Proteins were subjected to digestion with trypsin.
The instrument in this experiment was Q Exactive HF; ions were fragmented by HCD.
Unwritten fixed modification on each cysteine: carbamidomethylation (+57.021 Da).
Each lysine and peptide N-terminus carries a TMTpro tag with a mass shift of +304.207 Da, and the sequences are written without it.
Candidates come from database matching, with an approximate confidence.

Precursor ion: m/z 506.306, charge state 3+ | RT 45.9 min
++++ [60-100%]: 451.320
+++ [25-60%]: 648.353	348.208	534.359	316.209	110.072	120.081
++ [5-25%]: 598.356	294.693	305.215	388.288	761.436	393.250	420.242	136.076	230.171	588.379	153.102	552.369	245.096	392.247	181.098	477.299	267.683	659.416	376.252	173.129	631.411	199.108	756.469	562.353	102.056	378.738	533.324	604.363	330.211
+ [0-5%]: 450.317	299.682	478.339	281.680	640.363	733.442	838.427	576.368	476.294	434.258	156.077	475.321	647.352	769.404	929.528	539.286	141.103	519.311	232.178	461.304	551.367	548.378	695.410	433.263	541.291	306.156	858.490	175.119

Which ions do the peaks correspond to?
451.320 (y1); 648.353 (b3); 110.072 (immonium H); 294.693 (y2++); 305.215 (cleaved tag); 761.436 (b4); 420.242 (b1); 588.379 (y2); 392.247 (a1); 659.416 (y3); 756.469 (y4); 378.738 (y4++); 533.324 (b2); 330.211 (y3++); 733.442 (a4); 929.528 (b6); 306.156 (internal PAH); 858.490 (b5)

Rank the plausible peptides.
DLDLPAHK
ID confidence: 0.99

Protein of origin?
Protein ROOT HAIR DEFECTIVE 3 homolog 1 (At1g72960, Q9SSN0), residues 279 to 286; number of other genes with the same peptide: 11.

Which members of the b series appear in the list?
b1, b2, b3, b4, b5 and b6.

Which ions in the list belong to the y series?
y1, y2, y3 and y4.

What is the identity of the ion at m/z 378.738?
It is y4++ at m/z 378.738: the last 4 residues (PAHK), charge 2+.